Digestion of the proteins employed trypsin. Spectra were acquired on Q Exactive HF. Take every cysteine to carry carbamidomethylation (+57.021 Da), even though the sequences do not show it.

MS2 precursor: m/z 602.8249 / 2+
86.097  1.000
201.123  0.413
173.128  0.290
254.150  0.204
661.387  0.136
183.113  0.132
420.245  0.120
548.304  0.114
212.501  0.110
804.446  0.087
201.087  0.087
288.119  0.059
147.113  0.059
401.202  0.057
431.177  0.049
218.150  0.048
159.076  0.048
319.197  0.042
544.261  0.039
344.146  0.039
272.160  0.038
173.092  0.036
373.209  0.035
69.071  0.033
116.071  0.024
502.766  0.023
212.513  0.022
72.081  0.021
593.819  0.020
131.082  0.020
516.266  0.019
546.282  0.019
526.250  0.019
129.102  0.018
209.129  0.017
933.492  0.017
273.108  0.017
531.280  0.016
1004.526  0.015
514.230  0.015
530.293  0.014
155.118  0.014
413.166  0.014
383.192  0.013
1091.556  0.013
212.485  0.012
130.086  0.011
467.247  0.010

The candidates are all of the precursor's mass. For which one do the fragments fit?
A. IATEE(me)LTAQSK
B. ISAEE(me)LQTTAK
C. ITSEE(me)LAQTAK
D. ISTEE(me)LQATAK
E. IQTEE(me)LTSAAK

ISAEE(me)LQTTAK, candidate B. Number of matched b and y ions: 3 for A, 17 for B, 5 for C, 8 for D and 4 for E.

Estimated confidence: 0.90
Peak identities: 86.097 [Imm-L/I], 129.102 [y1-H2O], 130.086 [y1-NH3], 131.082 [int(SA-CO)], 147.113 [y1], 159.076 [int(SA)], 173.092 [int(TA)], 173.128 [a2], 183.113 [b2-H2O], 201.087 [int(AE)], 201.123 [b2], 218.150 [y2], 254.150 [b3-H2O], 272.160 [b3], 273.108 [int(EE(me))], 288.119 [int(SAE)], 319.197 [y3], 344.146 [int(AEE(me))], 373.209 [a4], 383.192 [b4-H2O], 401.202 [b4], 420.245 [y4], 431.177 [int(SAEE(me))], 467.247 [y8++], 502.766 [y9++], 516.266 [a5], 526.250 [b5-H2O], 530.293 [y5-H2O], 531.280 [y5-NH3], 544.261 [b5], 546.282 [y10++], 548.304 [y5], 593.819 [p-H2O++], 661.387 [y6], 804.446 [y7], 933.492 [y8], 1004.526 [y9], 1091.556 [y10]